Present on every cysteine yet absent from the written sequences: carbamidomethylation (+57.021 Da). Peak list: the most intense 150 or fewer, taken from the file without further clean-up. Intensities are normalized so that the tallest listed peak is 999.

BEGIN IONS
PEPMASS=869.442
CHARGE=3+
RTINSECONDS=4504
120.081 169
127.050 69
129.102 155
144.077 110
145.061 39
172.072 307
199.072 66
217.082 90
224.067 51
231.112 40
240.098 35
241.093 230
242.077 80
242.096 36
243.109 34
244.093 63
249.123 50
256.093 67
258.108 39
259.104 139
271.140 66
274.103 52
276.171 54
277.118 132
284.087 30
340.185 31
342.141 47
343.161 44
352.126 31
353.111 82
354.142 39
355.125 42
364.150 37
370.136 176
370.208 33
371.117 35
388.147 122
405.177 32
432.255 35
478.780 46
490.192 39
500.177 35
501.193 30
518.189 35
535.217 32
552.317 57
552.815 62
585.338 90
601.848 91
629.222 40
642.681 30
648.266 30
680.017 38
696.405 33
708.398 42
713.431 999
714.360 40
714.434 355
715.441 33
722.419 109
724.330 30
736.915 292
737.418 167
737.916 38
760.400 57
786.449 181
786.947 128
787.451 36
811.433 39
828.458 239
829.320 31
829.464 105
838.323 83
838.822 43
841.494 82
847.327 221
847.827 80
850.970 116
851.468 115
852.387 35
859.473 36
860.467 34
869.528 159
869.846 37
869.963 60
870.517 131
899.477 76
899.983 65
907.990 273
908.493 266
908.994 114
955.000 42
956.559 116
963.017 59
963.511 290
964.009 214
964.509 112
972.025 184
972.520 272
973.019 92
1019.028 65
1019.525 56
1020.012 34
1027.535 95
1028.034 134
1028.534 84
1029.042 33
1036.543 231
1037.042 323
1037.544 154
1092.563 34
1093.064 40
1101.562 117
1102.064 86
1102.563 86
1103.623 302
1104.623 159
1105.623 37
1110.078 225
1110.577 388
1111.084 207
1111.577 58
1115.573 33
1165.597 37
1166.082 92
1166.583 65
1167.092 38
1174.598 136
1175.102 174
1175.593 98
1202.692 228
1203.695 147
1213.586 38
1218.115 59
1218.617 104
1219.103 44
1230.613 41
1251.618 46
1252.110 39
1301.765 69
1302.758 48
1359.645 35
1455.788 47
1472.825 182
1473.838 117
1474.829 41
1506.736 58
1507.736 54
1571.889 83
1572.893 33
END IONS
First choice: NGSEFEQNEVGNVVFKDPIAREK - 90%
Modifications: none
Chemical formula: C113H176N32O39
Monoisotopic mass: 2605.2772 Da
Bond coverage: 18 of 22
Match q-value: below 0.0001
Source protein: Kinesin-like protein KIF20B isoform X1 (LOC113499871, A0A7E5W7P1)
Position in protein: 813-835
Matched peaks: [(120.081, "Imm-F"), (127.050, "internal GS-H2O"), (129.102, "y1-H2O"), (144.077, "a2"), (145.061, "internal GS"), (172.072, "b2"), (199.072, "internal SE-H2O"), (217.082, "internal SE"), (231.112, "a3"), (240.098, "internal EQ-H2O"), (241.093, "b3-H2O"), (242.077, "b3-NH3"), (242.096, "b3-H2O 13C"), (243.109, "internal QN"), (244.093, "internal NE"), (249.123, "internal EF-CO"), (256.093, "internal GSE-H2O"), (258.108, "internal EQ"), (259.104, "b3"), (271.140, "internal VGN"), (274.103, "internal GSE"), (276.171, "internal FK"), (277.118, "internal EF"), (343.161, "internal NEV"), (364.150, "internal SEF"), (370.136, "b4-H2O"), (370.208, "internal VGNV"), (371.117, "b4-NH3"), (388.147, "b4"), (405.177, "internal FEQ"), (432.255, "y3"), (478.780, "y8++"), (501.193, "internal EQNE"), (518.189, "b5-NH3"), (535.217, "b5"), (552.317, "y9++"), (552.815, "y9++ 13C"), (601.848, "y10++"), (696.405, "y6-NH3"), (708.398, "y12++"), (713.431, "y6"), (714.434, "y6 13C"), (715.441, "y6 13C2"), (736.915, "y13++"), (737.418, "y13++ 13C"), (737.916, "y13++ 13C2"), (786.449, "y14++"), (786.947, "y14++ 13C"), (787.451, "y14++ 13C2"), (811.433, "y7-NH3"), (828.458, "y7"), (829.464, "y7 13C"), (850.970, "y15++"), (851.468, "y15++ 13C"), (899.477, "y16-NH3++"), (899.983, "y16-NH3++ 13C"), (907.990, "y16++"), (908.493, "y16++ 13C"), (908.994, "y16++ 13C2"), (956.559, "y8"), (963.017, "y17-H2O++"), (963.511, "y17-NH3++"), (964.009, "y17-NH3++ 13C"), (964.509, "y17-NH3++ 13C2"), (972.025, "y17++"), (972.520, "y17++ 13C"), (973.019, "y17++ 13C2"), (1027.535, "y18-H2O++"), (1028.034, "y18-NH3++"), (1028.534, "y18-NH3++ 13C"), (1029.042, "y18-NH3++ 13C2"), (1036.543, "y18++"), (1037.042, "y18++ 13C"), (1037.544, "y18++ 13C2"), (1101.562, "y19-NH3++"), (1102.064, "y19-NH3++ 13C"), (1102.563, "y19-NH3++ 13C2"), (1103.623, "y9"), (1104.623, "y9 13C"), (1105.623, "y9 13C2"), (1110.078, "y19++"), (1110.577, "y19++ 13C"), (1111.084, "y19++ 13C2"), (1111.577, "y19++ 13C3"), (1165.597, "y20-H2O++"), (1166.082, "b21++"), (1166.583, "b21++ 13C"), (1167.092, "b21++ 13C2"), (1174.598, "y20++"), (1175.102, "y20++ 13C"), (1202.692, "y10"), (1203.695, "y10 13C"), (1218.115, "y21++"), (1218.617, "y21++ 13C"), (1301.765, "y11"), (1302.758, "y11 13C"), (1455.788, "y13-NH3"), (1472.825, "y13"), (1473.838, "y13 13C"), (1474.829, "y13 13C2"), (1571.889, "y14"), (1572.893, "y14 13C")]

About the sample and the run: Material from Trichoplusia ni was analysed. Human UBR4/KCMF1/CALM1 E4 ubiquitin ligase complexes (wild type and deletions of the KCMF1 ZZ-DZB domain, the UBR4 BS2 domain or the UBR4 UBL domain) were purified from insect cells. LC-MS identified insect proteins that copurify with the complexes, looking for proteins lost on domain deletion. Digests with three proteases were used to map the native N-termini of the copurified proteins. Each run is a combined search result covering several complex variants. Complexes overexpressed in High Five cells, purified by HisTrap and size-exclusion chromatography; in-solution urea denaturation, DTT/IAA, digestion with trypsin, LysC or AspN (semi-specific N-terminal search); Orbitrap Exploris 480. Proteins were cut into peptides with trypsin. Acquisition: HCD on Orbitrap Exploris 480.